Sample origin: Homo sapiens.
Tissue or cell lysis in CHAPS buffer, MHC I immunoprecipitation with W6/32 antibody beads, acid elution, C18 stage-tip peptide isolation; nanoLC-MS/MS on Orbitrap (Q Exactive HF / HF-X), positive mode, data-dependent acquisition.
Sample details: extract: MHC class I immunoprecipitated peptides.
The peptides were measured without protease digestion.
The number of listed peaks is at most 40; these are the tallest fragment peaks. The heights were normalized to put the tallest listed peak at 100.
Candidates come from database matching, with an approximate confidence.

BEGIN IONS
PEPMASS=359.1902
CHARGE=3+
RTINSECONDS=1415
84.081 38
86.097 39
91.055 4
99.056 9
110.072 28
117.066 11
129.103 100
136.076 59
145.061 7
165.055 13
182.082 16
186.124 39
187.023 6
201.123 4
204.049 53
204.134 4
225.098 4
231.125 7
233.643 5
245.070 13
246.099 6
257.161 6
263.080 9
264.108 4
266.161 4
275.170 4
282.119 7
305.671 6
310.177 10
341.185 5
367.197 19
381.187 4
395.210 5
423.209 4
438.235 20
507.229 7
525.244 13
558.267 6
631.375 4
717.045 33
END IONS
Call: GSHKDLAGKY
Estimated probability: 99%
Modifications: none | Chemical formula: C47H74N14O15 | Calculated monoisotopic mass: 1074.5458 Da | Precursor mass error: +2.7 ppm | Backbone bonds with an ion: 7 of 9 | Residues the ladder does not order: G1-S2, K4-D5
Matched peaks: 84.081 (immonium K-NH3), 86.097 (immonium L/I), 110.072 (immonium H), 117.066 (a2), 136.076 (immonium Y), 145.061 (b2), 182.082 (y1), 257.161 (internal AGK), 264.108 (b3-H2O), 282.119 (b3), 310.177 (y2), 367.197 (y3), 381.187 (internal HKD), 438.235 (y4), 507.229 (b5-H2O), 525.244 (b5)